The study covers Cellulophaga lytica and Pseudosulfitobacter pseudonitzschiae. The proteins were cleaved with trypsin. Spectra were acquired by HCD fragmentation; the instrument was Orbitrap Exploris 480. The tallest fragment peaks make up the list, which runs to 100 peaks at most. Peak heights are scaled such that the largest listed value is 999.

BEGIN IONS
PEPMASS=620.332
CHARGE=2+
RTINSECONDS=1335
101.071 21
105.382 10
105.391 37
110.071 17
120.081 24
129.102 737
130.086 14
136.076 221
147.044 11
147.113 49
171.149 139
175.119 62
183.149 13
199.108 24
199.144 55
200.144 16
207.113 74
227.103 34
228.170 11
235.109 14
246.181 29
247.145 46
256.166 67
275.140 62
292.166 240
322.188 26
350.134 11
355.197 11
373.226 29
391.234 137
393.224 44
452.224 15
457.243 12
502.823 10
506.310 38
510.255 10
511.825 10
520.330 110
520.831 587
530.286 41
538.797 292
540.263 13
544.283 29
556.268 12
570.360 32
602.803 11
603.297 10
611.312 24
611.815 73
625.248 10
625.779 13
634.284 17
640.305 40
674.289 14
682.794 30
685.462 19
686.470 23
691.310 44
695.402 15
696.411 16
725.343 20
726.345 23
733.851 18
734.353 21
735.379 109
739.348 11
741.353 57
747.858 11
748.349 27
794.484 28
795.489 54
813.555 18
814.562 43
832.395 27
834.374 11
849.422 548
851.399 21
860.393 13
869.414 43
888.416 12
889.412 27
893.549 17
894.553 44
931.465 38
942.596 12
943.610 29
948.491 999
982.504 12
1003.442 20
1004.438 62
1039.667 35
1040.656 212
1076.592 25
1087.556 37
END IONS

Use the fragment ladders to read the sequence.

Precursor (2+) at m/z 620.332: neutral mass 1238.649 Da.

y series, C-terminal end first, starting from the mass of water plus a proton (19.018):
y1 175.119: +156.101 = R
y2 322.188: +147.069 = F
y3 393.224: +71.036 = A
y4 506.310: +113.086 = L/I
y6 735.379: +229.069 = possibly D + N
y7 849.422: +114.043 = N
y8 948.491: +99.069 = V
y9 1076.592: +128.101 = K
From the final y ion to the whole peptide (MH+): 163.06 = Y

The b ions, taken from the N-terminus, build up from a proton (1.007):
b2 292.166: +291.159 = possibly K + Y
b3 391.234: +99.068 = V
b? 734.353: +343.119 = a gap, left open

What the steps support is YKVN<gap 229.069>LAFR; they leave the rest open. Any L could be I.

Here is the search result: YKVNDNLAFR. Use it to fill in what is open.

229.069: DN, 229.070 by calculation
Calculated mass 1238.641 Da; observed 1238.649 Da.

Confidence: secure
Explained peaks: 120.081 imm(F) | 136.076 imm(Y) | 175.119 y1 | 228.170 internal KV | 275.140 b2-NH3 | 292.166 b2 | 322.188 y2 | 373.226 b3-H2O | 391.234 b3 | 393.224 y3 | 457.243 internal KVND | 506.310 y4 | 530.286 y9-NH3++ | 538.797 y9++ | 611.815 precursor-NH3++ | 734.353 b6 | 735.379 y6 | 832.395 y7-NH3 | 849.422 y7 | 931.465 y8-NH3 | 948.491 y8 | 1076.592 y9
Probable second peptide in the scan: VVPEKNLLVVK (2+, m/z 619.40): 147.113 y1 | 199.144 b2 | 246.181 y2 | 685.462 y6 | 813.555 y7 | 893.549 b8 | 942.596 y8